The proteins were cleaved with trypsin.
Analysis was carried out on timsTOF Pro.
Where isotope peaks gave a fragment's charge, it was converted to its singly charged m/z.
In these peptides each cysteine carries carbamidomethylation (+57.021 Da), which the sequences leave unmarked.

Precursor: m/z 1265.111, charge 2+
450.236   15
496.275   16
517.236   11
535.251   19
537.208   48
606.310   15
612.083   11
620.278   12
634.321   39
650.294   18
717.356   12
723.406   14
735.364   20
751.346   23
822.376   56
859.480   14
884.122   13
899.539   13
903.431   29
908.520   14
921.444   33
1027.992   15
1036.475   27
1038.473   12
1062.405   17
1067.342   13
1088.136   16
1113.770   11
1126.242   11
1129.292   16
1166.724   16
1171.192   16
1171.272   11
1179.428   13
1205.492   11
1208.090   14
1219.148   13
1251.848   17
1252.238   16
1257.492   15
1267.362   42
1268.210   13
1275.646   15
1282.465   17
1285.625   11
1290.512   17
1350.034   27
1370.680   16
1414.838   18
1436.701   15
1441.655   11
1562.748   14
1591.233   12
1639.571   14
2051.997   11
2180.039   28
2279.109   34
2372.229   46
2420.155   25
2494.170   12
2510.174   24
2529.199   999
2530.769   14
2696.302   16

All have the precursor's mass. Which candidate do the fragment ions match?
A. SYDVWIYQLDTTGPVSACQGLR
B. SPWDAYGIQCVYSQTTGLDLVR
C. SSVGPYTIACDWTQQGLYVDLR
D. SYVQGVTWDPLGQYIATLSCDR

Answer: D, SYVQGVTWDPLGQYIATLSCDR. The counts of b and y ions that match are 1 for A, 0 for B, 1 for C and 12 for D.

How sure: firm
Peak labels: 537.208 = y4, 650.294 = y5, 751.346 = y6, 822.376 = y7, 2051.997 = y18, 2180.039 = y19, 2279.109 = y20, 535.251 = b5, 634.321 = b6, 735.364 = b7, 921.444 = b8, 1036.475 = b9, 517.236 = b5-H2O, 717.356 = b7-H2O, 903.431 = b8-H2O, 1285.625 = b12-H2O, 2529.199 = precursor